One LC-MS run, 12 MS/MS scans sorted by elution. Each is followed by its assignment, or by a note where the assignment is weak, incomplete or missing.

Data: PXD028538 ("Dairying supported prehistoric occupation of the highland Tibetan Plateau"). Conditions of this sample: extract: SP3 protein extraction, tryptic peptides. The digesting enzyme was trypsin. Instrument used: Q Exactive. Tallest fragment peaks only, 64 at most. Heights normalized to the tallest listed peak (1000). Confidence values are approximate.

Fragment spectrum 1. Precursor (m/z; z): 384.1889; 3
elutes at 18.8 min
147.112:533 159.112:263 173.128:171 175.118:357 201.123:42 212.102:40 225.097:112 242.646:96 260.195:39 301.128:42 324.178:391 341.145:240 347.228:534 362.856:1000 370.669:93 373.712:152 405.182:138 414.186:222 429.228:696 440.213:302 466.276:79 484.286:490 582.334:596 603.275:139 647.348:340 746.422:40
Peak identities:
| m/z | ion |
|---|---|
| 147.112 | y1 |
| 212.102 | b3-CH4SO |
| 242.646 | y4^2+ |
| 260.195 | y2 |
| 324.178 | y5^2+ |
| 341.145 | b4-CH4SO |
| 362.856 | p-CH4SO^3+ |
| 373.712 | y6^2+ |
| 429.228 | y7-H2O^2+ |
| 440.213 | b5-CH4SO |
| 466.276 | y4-H2O |
| 484.286 | y4 |
| 603.275 | b6-CH4SO |
| 647.348 | y5 |
| 746.422 | y6 |
Rank 1: M(+15.99)GAEVYH(+15.99)ALK
Conf.: low

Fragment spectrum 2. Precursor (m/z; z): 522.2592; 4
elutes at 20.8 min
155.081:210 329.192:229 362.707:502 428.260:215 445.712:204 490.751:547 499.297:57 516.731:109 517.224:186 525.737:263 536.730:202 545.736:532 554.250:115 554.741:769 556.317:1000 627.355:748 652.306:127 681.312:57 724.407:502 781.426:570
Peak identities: no ion series assigned
Rank 1: no peptide assigned

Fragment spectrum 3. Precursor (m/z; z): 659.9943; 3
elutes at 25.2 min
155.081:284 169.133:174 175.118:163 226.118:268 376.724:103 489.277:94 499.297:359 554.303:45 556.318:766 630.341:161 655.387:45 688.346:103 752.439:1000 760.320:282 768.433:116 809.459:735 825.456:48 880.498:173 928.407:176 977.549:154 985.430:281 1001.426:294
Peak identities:
| m/z | ion |
|---|---|
| 155.081 | GP internal |
| 175.118 | y1 |
| 226.118 | AGP internal |
| 376.724 | y8^2+ |
| 489.277 | y11^2+ |
| 499.297 | y5 |
| 556.318 | y6 |
| 655.387 | y7 |
| 752.439 | y8 |
| 760.320 | b8 |
| 809.459 | y9 |
| 880.498 | y10 |
| 977.549 | y11 |
| 1001.426 | b11 |
Rank 1: SGDRGETGP(+15.99)AGPAGPVGPVGAR
Conf.: very low
Alternatives: SGDRGETGPAGP(+15.99)AGPVGPVGAR - very low
The doubt is over which residue is modified.

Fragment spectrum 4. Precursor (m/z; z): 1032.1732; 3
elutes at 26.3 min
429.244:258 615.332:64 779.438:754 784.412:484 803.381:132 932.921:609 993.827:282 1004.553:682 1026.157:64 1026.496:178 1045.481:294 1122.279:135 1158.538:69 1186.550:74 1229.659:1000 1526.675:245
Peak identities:
| m/z | ion |
|---|---|
| 615.332 | y10^2+ |
| 1026.157 | p-H2O^3+ |
| 1026.496 | p-NH3^3+ |
| 1229.659 | y10 |
Rank 1: TARSLLN(+0.98)DVQFGQFGDDPKEEVMVLER
Conf.: very low
Alternatives: TARSLLNDVQFGQ(+0.98)FGDDPKEEVMVLER - very low; TARSLLNDVQ(+0.98)FGQFGDDPKEEVMVLER - very low; TARSLLNDVQFGQFGDDPKEEVMVLER selected as M+1 - very low
Either deamidation, or the instrument picked a heavier isotope.

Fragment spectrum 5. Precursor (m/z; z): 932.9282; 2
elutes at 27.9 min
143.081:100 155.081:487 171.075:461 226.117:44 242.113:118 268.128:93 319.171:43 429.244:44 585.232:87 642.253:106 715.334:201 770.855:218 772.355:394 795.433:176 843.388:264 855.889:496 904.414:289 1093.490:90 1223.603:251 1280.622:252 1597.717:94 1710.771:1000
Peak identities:
| m/z | ion |
|---|---|
| 143.081 | P(+15.99)G-CO internal |
| 155.081 | b2 |
| 171.075 | P(+15.99)G internal |
| 226.117 | AGP internal |
| 268.128 | b3 |
| 319.171 | y3 |
| 585.232 | b6 |
| 642.253 | b7 |
| 715.334 | y7 |
| 770.855 | y16^2+ |
| 772.355 | y8 |
| 843.388 | y9 |
| 855.889 | y18^2+ |
| 904.414 | y19^2+ |
| 1093.490 | b12 |
| 1223.603 | y13 |
| 1280.622 | y14 |
| 1597.717 | y17 |
| 1710.771 | y18 |
Rank 1: GPP(+15.99)GP(+15.99)M(+15.99)GPP(+15.99)GLAGPP(+15.99)GESGR
Conf.: moderate

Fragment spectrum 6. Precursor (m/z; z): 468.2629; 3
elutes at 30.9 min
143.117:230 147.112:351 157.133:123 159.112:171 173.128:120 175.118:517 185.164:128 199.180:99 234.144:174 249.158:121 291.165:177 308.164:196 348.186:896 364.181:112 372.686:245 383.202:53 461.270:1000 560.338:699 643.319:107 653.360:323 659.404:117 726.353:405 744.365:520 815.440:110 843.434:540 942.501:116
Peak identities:
| m/z | ion |
|---|---|
| 147.112 | y1 |
| 234.144 | y2 |
| 291.165 | y3 |
| 348.186 | y4 |
| 372.686 | b6^2+ |
| 383.202 | b3 |
| 461.270 | y5 |
| 560.338 | y6 |
| 643.319 | b5 |
| 653.360 | y12^2+ |
| 659.404 | y7 |
| 726.353 | b6-H2O |
| 744.365 | b6 |
| 815.440 | a7 |
| 843.434 | b7 |
| 942.501 | b8 |
Rank 1: PERPYTVVLGGSK
Conf.: very high

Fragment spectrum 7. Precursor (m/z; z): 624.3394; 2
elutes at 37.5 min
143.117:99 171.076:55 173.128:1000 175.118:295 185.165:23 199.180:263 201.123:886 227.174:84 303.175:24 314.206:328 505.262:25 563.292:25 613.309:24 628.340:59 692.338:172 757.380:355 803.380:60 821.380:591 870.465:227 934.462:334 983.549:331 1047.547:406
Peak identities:
| m/z | ion |
|---|---|
| 173.128 | a2 |
| 175.118 | y1 |
| 199.180 | LI-CO internal |
| 201.123 | b2 |
| 227.174 | LI internal |
| 303.175 | y2 |
| 314.206 | b3 |
| 563.292 | y4 |
| 628.340 | y5-CH4SO |
| 692.338 | y5 |
| 757.380 | y6-CH4SO |
| 821.380 | y6 |
| 870.465 | y7-CH4SO |
| 934.462 | y7 |
| 983.549 | y8-CH4SO |
| 1047.547 | y8 |
Rank 1: TVLIQ(+0.98)EM(+15.99)IQR
Conf.: very high

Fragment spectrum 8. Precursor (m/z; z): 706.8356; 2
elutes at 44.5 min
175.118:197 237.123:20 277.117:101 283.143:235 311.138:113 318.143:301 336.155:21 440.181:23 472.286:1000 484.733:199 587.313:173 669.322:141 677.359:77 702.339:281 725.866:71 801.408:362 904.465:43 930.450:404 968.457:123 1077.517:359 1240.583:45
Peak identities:
| m/z | ion |
|---|---|
| 175.118 | y1 |
| 277.117 | FE internal |
| 283.143 | YF-CO internal |
| 311.138 | YF internal |
| 318.143 | b3-H2O |
| 336.155 | b3 |
| 440.181 | YFE internal |
| 472.286 | y4 |
| 587.313 | y5 |
| 702.339 | y6 |
| 801.408 | y7 |
| 930.450 | y8 |
| 1077.517 | y9 |
| 1240.583 | y10 |
Rank 1: ATYFEVN(+0.98)DPTVR
Conf.: very high

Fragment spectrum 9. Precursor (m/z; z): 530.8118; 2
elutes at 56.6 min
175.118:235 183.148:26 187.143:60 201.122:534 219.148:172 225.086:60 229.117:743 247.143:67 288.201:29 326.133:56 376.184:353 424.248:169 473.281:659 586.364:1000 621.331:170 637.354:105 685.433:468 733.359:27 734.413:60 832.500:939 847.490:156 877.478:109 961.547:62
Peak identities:
| m/z | ion |
|---|---|
| 175.118 | y1 |
| 201.122 | a2 |
| 219.148 | FV-CO internal |
| 229.117 | b2 |
| 247.143 | FV internal |
| 288.201 | y2 |
| 376.184 | b3 |
| 473.281 | y4 |
| 586.364 | y5 |
| 685.433 | y6 |
| 832.500 | y7 |
| 961.547 | y8 |
Rank 1: VEFVLGQIR
Conf.: very high

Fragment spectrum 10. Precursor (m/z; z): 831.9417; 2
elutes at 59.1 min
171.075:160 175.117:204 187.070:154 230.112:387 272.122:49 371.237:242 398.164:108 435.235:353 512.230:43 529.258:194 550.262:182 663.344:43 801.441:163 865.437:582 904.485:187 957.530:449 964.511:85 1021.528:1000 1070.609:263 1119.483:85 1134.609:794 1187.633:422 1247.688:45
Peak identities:
| m/z | ion |
|---|---|
| 175.117 | y1 |
| 187.070 | b2 |
| 230.112 | TQ internal |
| 371.237 | y3-CH4SO |
| 398.164 | b4-H2O |
| 435.235 | y3 |
| 512.230 | b5-NH3 |
| 529.258 | b5 |
| 550.262 | y4 |
| 663.344 | y5 |
| 801.441 | y7-CH4SO |
| 865.437 | y7 |
| 957.530 | y9-CH4SO |
| 964.511 | y8 |
| 1021.528 | y9 |
| 1070.609 | y10-CH4SO |
| 1134.609 | y10 |
| 1247.688 | y11 |
Rank 1: GETQILGVTTLN(+0.98)M(+15.99)LR
Conf.: very high

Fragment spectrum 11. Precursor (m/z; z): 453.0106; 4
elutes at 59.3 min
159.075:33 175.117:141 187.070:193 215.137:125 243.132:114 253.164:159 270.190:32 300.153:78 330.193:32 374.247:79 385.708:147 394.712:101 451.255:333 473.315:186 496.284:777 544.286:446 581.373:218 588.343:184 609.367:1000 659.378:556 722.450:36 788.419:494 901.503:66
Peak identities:
| m/z | ion |
|---|---|
| 159.075 | GE-CO internal |
| 175.117 | y1 |
| 187.070 | GE internal |
| 215.137 | EL-CO internal |
| 243.132 | EL internal |
| 253.164 | b2-NH3 |
| 270.190 | b2 |
| 300.153 | LGE internal |
| 330.193 | y6^2+ |
| 374.247 | y3 |
| 385.708 | y7-H2O^2+ |
| 394.712 | y7^2+ |
| 451.255 | y8^2+ |
| 473.315 | y4 |
| 496.284 | b4 |
| 544.286 | y10^2+ |
| 581.373 | a5 |
| 588.343 | y5 |
| 609.367 | b5 |
| 659.378 | y6 |
| 722.450 | b6 |
| 788.419 | y7 |
| 901.503 | y8 |
Rank 1: LRPELLGEIQ(+0.98)ADVAKR
Conf.: very high

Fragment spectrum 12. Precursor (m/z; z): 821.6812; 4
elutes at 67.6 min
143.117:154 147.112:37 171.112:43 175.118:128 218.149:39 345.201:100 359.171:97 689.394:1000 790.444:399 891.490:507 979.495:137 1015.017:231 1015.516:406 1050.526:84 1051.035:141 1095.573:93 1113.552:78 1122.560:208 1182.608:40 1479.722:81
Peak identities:
| m/z | ion |
|---|---|
| 143.117 | a2 |
| 147.112 | y1 |
| 171.112 | b2 |
| 218.149 | y2 |
| 345.201 | y6^2+ |
| 359.171 | PFN internal |
| 689.394 | y6 |
| 790.444 | y7 |
| 891.490 | y8 |
| 979.495 | b19^2+ |
| 1015.017 | b20^2+ |
| 1015.516 | b20^2+ isotope |
| 1050.526 | b21^2+ |
| 1051.035 | b21^2+ isotope |
| 1095.573 | y10 |
| 1113.552 | b23-H2O^2+ |
| 1122.560 | b23^2+ |
| 1182.608 | y11 |
| 1479.722 | b13 |
Rank 1: GLDTIALFHNYPHPLGPGGAASGFTTPFNIAK selected as M+2
Conf.: high